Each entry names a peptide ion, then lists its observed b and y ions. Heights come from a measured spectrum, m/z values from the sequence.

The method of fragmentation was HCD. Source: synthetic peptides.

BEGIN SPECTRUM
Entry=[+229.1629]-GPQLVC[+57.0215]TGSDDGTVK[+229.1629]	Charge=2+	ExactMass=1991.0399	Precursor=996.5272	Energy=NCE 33
287.192 = 35.0% b_1
376.276 = 92.0% y_1
475.344 = 27.0% y_2
512.303 = 38.0% b_3
625.387 = 81.0% b_4
633.413 = 100.0% y_4
724.456 = 59.0% b_5
748.440 = 48.0% y_5
884.486 = 23.0% b_6
985.534 = 12.0% b_7
1007.521 = 27.0% y_8
1108.568 = 24.0% y_9
1244.614 = 26.0% b_10
1268.599 = 49.0% y_10
1359.641 = 49.0% b_11
1367.667 = 26.0% y_11
1480.751 = 11.0% y_12
1517.710 = 13.0% b_13
END SPECTRUM

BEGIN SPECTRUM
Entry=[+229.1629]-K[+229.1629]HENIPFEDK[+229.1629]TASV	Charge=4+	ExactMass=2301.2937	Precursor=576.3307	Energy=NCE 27
118.086 = 9.0% y_1
205.118 = 38.0% y_2
276.155 = 3.0% y_3
323.196 = 6.0% b_4^3
360.890 = 18.0% b_5^3
362.747 = 1.0% b_2^2
377.203 = 3.0% y_4
393.241 = 17.0% b_6^3
427.268 = 3.0% b_3^2
442.264 = 8.0% b_7^3
484.290 = 16.0% b_4^2
485.278 = 16.0% b_8^3
523.621 = 9.0% b_9^3
540.832 = 100.0% b_5^2
589.358 = 1.0% b_6^2
611.829 = 2.0% y_9^2
642.707 = 45.0% b_10^3
662.893 = 14.0% b_7^2
676.389 = 34.0% b_11^3
700.068 = 62.0% b_12^3
727.414 = 5.0% b_8^2
729.079 = 14.0% b_13^3
734.461 = 2.0% y_5
784.927 = 4.0% b_9^2
849.488 = 3.0% y_6
978.531 = 2.0% y_7
END SPECTRUM

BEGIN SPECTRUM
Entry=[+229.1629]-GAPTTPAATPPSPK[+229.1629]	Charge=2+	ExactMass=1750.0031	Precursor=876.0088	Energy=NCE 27
358.229 = 35.7% b_2
473.328 = 42.8% y_2
556.329 = 7.1% b_4
657.377 = 42.8% b_5
697.398 = 7.1% y_12^2
754.466 = 100.0% y_5
825.467 = 7.1% b_7
855.514 = 14.3% y_6
896.504 = 21.4% b_8
997.552 = 50.0% b_9
1094.641 = 21.4% y_9
END SPECTRUM

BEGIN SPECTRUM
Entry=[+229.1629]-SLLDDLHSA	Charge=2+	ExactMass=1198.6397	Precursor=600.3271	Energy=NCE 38
177.087 = 3.0% y_2
314.146 = 18.0% y_3
317.202 = 7.0% b_1
427.230 = 3.0% y_4
430.286 = 11.0% b_2
512.287 = 7.0% b_7^2
543.370 = 8.0% b_3
555.803 = 5.0% b_8^2
658.397 = 15.0% b_4
773.424 = 100.0% b_5
886.508 = 35.0% b_6
END SPECTRUM

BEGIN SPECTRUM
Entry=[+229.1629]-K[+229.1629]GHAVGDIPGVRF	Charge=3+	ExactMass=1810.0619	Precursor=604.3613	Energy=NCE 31
166.086 = 4.0% y_1
294.218 = 2.0% b_1^2
322.728 = 3.0% b_2^2
391.258 = 21.0% b_3^2
426.776 = 24.0% b_4^2
476.311 = 18.0% b_5^2
478.277 = 1.0% y_4
504.821 = 3.0% b_6^2
562.335 = 100.0% b_7^2
575.330 = 14.0% y_5
587.428 = 2.0% b_1
618.877 = 27.0% b_8^2
688.414 = 38.0% y_6
695.914 = 8.0% b_10^2
745.448 = 5.0% b_11^2
860.462 = 9.0% y_8
959.531 = 7.0% y_9
1030.568 = 5.0% y_10
END SPECTRUM

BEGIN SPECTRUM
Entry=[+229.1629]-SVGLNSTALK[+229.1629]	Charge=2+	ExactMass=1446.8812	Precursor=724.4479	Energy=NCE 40
317.202 = 100.0% b_1
376.276 = 78.0% y_1
416.271 = 46.0% b_2
473.292 = 66.0% b_3
489.360 = 45.0% y_2
560.397 = 38.0% y_3
586.376 = 33.0% b_4
661.445 = 18.0% y_4
700.419 = 36.0% b_5
748.477 = 27.0% y_5
787.451 = 27.0% b_6
862.520 = 31.0% y_6
888.499 = 24.0% b_7
959.536 = 30.0% b_8
975.604 = 10.0% y_7
1032.625 = 23.0% y_8
1072.620 = 16.0% b_9
1131.693 = 10.0% y_9
END SPECTRUM

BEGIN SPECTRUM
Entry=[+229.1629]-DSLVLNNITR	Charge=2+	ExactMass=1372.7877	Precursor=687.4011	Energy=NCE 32
175.119 = 72.0% y_1
276.167 = 13.0% y_2
345.197 = 68.0% b_1
389.251 = 8.0% y_3
432.229 = 32.0% b_2
503.294 = 10.0% y_4
515.306 = 2.0% y_9^2
545.313 = 54.0% b_3
617.337 = 15.0% y_5
644.382 = 100.0% b_4
730.421 = 32.0% y_6
757.466 = 54.0% b_5
829.489 = 29.0% y_7
871.509 = 38.0% b_6
942.573 = 19.0% y_8
985.552 = 51.0% b_7
1029.605 = 76.0% y_9
1098.636 = 15.0% b_8
1199.683 = 17.0% b_9
END SPECTRUM

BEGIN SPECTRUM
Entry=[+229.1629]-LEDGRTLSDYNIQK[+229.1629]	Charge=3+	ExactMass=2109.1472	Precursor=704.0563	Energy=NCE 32
376.276 = 25.0% y_1
504.334 = 25.0% y_2
587.324 = 50.0% b_3
608.822 = 100.0% b_9^2
747.375 = 12.5% b_11^2
762.423 = 62.5% y_11^2
894.525 = 25.0% y_5
END SPECTRUM

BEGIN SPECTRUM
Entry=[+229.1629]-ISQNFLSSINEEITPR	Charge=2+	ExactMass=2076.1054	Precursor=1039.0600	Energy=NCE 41
175.119 = 31.0% y_1
272.172 = 61.0% y_2
343.254 = 100.0% b_1
373.219 = 18.0% y_3
430.286 = 60.0% b_2
486.303 = 44.0% y_4
558.345 = 47.0% b_3
615.346 = 36.0% y_5
672.388 = 88.0% b_4
744.389 = 11.0% y_6
819.456 = 71.0% b_5
858.432 = 15.0% y_7
932.540 = 38.0% b_6
971.516 = 8.0% y_8
1019.572 = 25.0% b_7
1058.548 = 14.0% y_9
1106.604 = 22.0% b_8
1145.580 = 26.0% y_10
1258.664 = 17.0% y_11
1333.731 = 4.0% b_10
1405.732 = 13.0% y_12
1462.774 = 3.0% b_11
1519.775 = 10.0% y_13
1591.817 = 6.0% b_12
1647.834 = 2.0% y_14
1734.866 = 15.0% y_15
1903.001 = 3.0% b_15
END SPECTRUM

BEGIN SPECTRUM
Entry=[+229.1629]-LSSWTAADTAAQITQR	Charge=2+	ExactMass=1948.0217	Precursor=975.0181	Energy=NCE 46
175.119 = 85.0% y_1
303.178 = 21.0% y_2
343.254 = 100.0% b_1
404.225 = 18.0% y_3
430.286 = 83.0% b_2
517.318 = 82.0% b_3
645.368 = 8.0% y_5
703.398 = 42.0% b_4
716.405 = 9.0% y_6
787.442 = 17.0% y_7
804.445 = 37.0% b_5
875.482 = 26.0% b_6
888.490 = 48.0% y_8
946.520 = 8.0% b_7
1003.517 = 5.0% y_9
1061.547 = 26.0% b_8
1074.554 = 7.0% y_10
1145.591 = 8.0% y_11
1162.594 = 5.0% b_9
END SPECTRUM